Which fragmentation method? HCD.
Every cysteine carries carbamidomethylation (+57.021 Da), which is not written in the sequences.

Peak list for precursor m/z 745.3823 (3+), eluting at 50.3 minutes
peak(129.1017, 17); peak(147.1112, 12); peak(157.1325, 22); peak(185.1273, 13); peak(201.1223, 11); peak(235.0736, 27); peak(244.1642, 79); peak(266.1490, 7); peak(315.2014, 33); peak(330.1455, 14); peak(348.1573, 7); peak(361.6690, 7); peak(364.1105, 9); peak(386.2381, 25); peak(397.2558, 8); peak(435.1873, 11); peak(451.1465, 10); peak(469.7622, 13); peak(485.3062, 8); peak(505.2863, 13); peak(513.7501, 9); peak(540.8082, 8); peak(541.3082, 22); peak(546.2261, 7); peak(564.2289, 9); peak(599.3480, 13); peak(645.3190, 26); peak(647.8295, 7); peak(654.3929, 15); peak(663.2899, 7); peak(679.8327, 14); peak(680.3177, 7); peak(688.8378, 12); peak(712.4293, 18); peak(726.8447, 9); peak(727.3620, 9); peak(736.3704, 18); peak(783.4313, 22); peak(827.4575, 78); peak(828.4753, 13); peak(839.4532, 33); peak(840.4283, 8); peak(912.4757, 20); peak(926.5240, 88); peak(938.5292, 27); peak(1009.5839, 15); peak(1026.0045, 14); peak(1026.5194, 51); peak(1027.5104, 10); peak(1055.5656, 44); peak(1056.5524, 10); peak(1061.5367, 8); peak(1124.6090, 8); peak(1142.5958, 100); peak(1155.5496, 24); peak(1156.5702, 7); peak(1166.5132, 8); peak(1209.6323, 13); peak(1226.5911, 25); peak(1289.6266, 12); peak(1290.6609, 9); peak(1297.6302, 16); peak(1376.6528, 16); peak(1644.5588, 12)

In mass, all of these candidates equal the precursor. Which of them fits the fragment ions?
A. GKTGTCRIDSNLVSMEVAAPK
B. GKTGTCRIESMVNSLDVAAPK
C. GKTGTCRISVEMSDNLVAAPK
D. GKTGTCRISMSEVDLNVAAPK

GKTGTCRISMSEVDLNVAAPK, listed as D.

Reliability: 99%
Labelled peaks: y_1 147.1112; y_2 244.1642; y_3 315.2014; y_4 386.2381; y_5 485.3062; y_6 599.3480; y_7 712.4293; y_8 827.4575; y_9 926.5240; y_10 1055.5656; y_11 1142.5958; y_1-H2O 129.1017; int IS 201.1223